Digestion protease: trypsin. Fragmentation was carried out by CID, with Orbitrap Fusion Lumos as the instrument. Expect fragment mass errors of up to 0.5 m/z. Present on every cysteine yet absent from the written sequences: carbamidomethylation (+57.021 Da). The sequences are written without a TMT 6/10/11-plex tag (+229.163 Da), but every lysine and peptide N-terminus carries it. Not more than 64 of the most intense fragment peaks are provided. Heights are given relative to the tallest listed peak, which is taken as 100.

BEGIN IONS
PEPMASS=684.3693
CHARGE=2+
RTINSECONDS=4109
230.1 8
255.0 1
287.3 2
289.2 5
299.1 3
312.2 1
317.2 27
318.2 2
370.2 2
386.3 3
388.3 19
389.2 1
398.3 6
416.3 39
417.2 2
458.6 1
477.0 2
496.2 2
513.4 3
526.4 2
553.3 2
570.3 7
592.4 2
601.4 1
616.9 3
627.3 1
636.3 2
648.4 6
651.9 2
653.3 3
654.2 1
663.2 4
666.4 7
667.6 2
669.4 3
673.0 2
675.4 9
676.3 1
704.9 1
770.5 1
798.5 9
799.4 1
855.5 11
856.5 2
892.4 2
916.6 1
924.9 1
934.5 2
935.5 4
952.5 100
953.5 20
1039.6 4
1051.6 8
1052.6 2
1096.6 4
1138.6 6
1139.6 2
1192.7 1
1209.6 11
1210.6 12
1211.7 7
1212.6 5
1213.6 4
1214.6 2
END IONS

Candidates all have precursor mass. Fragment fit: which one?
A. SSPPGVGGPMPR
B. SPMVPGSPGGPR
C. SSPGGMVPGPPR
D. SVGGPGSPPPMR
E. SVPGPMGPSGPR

E, namely SVPGPMGPSGPR. Count of matched b and y ions: 5 for A, 9 for B, 5 for C, 7 for D and 13 for E.

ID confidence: 0.99
Fragment ions: 952.5 y10, 416.3 y4 or b2, 317.2 b1, 953.5 y10 isotope, 388.3 a2, 855.5 b7 or y9, 798.5 y8 or b6, 675.4 precursor-18^2, 1051.6 y11, 289.2 a1, 935.5 y10-17, 1096.6 b10, 1039.6 b9, 1052.6 y11 isotope